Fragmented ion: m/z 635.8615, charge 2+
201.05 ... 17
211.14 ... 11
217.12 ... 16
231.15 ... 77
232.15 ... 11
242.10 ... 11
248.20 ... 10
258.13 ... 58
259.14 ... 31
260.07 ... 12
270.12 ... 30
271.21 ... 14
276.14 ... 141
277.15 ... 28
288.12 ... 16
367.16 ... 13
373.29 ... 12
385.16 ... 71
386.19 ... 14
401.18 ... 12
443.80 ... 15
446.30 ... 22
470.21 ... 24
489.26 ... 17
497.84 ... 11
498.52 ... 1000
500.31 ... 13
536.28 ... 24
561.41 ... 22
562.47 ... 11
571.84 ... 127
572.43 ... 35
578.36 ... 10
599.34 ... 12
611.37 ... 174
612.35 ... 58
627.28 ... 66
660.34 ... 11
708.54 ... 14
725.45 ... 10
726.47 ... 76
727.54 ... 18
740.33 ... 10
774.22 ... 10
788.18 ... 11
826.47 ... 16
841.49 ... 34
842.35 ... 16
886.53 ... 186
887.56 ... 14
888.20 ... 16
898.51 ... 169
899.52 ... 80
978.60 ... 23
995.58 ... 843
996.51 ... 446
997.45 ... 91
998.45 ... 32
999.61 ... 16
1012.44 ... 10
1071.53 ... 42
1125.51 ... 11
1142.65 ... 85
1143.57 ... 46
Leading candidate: KFPGDDIPIIR
Probability correct: 98%
Modifications: none
Formula: C59H95N15O16
Theoretical neutral mass: 1269.7081 Da
Precursor error: +0.3 ppm
Bonds covered: 6 of 10
Precursor neutral mass: 1269.708 Da
Specificity: one end was not made by the enzyme
Residues the ladder does not order: I7-R11
Fragment matches: b2-H2O (258.13), y2-H2O (270.12), b2 (276.14), y9 2+ or y4 (498.52), y10 2+ (571.84), y5 (611.37), y5 M+1 (612.35), y6 (726.47), y6 M+1 (727.54), y7 (841.49), y7 M+1 (842.35), y8 (898.51), y8 M+1 (899.52), y9-NH3 (978.60), y9 (995.58), y9 M+1 (996.51), y10 (1142.65), y10 M+1 (1143.57)

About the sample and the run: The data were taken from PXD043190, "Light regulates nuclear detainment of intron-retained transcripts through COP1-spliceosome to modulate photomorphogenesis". Sample origin: Arabidopsis thaliana. The study asks how light and the E3 ligase COP1 control intron retention and nuclear detainment of intron-retained transcripts through the spliceosome during Arabidopsis seedling photomorphogenesis. For this proteomics part, tagged dominant cop1-6 suppressor proteins (DCS1–DCS6) were immunoprecipitated from overexpression lines, and co-purified proteins were identified to define the DCS interactomes and their links to the spliceosome. Sample details: genotype: DCS5 overexpression (YFP tag); treatment: immunoprecipitation bait DCS5 (YFP tag). Digestion of the proteins employed trypsin. Spectra were recorded on Orbitrap Fusion using HCD fragmentation. Fragment tolerance: 0.5 m/z.